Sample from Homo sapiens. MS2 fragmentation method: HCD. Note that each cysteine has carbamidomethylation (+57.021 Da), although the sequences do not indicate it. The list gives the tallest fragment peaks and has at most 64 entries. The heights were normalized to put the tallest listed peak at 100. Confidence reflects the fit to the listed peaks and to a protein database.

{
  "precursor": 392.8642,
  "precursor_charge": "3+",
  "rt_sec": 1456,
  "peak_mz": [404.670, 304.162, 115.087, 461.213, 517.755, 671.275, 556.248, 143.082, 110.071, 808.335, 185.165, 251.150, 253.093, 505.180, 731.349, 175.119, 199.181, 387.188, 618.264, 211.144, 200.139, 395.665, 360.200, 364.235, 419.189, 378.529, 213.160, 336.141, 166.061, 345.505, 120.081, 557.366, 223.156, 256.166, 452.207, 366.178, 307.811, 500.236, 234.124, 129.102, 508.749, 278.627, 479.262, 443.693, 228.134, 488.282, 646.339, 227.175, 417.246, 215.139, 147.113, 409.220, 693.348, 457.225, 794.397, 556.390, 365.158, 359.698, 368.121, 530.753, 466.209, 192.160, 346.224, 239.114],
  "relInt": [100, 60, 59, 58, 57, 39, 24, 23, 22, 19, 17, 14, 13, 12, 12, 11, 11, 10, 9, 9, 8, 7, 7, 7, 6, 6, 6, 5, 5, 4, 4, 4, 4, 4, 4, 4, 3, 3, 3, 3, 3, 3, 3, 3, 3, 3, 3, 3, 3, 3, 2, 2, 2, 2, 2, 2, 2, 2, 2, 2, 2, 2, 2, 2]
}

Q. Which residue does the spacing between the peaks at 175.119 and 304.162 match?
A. The gap amounts to 129.043; the matching residue is glutamate (E) at residue mass 129.043.

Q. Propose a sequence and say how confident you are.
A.
- [+43.0058]-VLLHDHDER - 0.99

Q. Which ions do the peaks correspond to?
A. 175.119 = y1, 304.162 = y2, 419.189 = y3, 556.248 = y4, 278.627 = y4++, 671.275 = y5, 336.141 = y5++, 808.335 = y6, 404.670 = y6++, 461.213 = y7++, 307.811 = y7+++, 517.755 = y8++, 345.505 = y8+++, 143.082 = b1, 256.166 = b2, 395.665 = y6-H2O++, 452.207 = y7-H2O++, 508.749 = y8-H2O++, 115.087 = a1, 387.188 = precursor-NH3+++, 199.181 = int(LL-CO), 223.156 = int(LH-CO), 227.175 = int(LL), 251.150 = int(LH), 253.093 = int(HD), 364.235 = int(LLH), 366.178 = int(LHD), 368.121 = int(DHD), 479.262 = int(LLHD), 505.180 = int(HDHD), 110.071 = imm H